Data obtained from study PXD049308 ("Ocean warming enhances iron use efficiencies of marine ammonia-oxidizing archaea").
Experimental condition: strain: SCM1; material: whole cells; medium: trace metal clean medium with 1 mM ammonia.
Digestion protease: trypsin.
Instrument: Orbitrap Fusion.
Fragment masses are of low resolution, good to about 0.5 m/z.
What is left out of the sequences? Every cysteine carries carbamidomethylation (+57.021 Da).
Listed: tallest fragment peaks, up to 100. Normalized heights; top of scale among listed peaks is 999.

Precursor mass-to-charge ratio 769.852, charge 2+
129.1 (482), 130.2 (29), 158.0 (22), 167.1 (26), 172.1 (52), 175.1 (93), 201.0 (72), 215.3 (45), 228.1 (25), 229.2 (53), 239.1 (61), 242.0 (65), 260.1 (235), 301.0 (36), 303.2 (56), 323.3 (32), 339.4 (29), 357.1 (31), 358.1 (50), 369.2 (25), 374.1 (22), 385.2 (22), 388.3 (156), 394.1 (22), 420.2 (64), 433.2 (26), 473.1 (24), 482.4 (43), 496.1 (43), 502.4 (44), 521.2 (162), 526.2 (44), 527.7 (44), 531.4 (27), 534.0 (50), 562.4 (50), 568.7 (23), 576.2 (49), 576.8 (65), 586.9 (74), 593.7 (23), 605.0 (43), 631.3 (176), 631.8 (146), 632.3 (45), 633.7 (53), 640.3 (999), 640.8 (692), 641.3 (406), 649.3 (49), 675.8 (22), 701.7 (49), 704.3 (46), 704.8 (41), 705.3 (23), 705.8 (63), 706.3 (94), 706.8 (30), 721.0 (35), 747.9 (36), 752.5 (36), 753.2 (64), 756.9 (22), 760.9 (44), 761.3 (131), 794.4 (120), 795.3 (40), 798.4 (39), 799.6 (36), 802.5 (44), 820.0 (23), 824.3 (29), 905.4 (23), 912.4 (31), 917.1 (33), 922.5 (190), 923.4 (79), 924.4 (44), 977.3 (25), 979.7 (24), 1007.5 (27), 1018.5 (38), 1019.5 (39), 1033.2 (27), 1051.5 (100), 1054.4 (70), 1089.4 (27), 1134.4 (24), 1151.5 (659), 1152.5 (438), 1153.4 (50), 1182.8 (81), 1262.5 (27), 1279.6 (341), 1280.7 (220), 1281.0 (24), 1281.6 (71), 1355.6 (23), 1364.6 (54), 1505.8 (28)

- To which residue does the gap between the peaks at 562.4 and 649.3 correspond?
  The separation is 86.9, consistent with serine (S) at residue mass 87.0.

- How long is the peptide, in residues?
  Its length is 14 residues.

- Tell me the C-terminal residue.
  K, lysine.

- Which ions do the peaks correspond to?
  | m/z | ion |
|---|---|
| 303.2 | y2 |
| 562.4 | y5 |
| 649.3 | y6 |
| 433.2 | y8^2 |
| 922.5 | y9 |
| 1051.5 | y10 |
| 1279.6 | y12 |
| 640.3 | y12^2 |
| 260.1 | b2 |
| 388.3 | b7^2 |
| 129.1 | y1-H2O |
| 905.4 | y9-NH3 |
| 1364.6 | a13 |
| 631.3 | y6-H2O or y12-H2O^2 |
| 923.4 | y9 M+1 |
| 1280.7 | y12 M+1 |

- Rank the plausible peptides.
  MKPMEGTDSSGDRK
Chance of being right: 99%
Competing matches: nothing close

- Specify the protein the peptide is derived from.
  Fructose-1,6-bisphosphate aldolase/phosphatase (fbp, A9A3J9), residues 361 to 374.

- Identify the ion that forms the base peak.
  You are looking at y12^2 at m/z 640.3, which corresponds to the last 12 residues (PMEGTDSSGDRK), charge 2+.